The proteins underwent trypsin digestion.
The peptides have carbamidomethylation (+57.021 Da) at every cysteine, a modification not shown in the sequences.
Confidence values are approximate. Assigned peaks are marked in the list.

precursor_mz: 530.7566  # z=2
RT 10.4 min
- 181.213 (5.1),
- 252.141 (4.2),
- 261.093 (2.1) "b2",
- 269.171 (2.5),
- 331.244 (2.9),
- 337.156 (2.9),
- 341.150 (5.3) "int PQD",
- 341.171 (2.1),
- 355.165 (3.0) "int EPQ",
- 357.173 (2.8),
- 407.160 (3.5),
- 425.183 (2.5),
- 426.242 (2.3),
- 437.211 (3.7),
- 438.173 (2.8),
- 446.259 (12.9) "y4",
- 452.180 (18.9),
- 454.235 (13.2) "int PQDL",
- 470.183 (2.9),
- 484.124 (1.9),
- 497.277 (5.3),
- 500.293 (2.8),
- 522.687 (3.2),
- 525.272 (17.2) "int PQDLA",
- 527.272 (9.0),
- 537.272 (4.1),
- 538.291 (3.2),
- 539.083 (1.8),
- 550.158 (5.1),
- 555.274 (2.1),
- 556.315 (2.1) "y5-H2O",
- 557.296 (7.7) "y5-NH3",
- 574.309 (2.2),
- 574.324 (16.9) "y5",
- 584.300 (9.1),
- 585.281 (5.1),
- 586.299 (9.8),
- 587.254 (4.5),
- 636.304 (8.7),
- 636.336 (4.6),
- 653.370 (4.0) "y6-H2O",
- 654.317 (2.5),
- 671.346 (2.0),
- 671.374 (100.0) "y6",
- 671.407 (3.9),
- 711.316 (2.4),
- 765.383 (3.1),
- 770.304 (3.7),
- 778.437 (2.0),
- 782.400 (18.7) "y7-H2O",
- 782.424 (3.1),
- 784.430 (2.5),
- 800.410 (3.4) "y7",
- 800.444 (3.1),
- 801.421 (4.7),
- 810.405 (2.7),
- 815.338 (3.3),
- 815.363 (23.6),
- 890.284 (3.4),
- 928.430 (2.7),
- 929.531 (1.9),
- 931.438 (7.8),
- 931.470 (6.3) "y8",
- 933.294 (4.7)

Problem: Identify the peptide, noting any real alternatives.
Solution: EMEPQDLAK, probability 0.99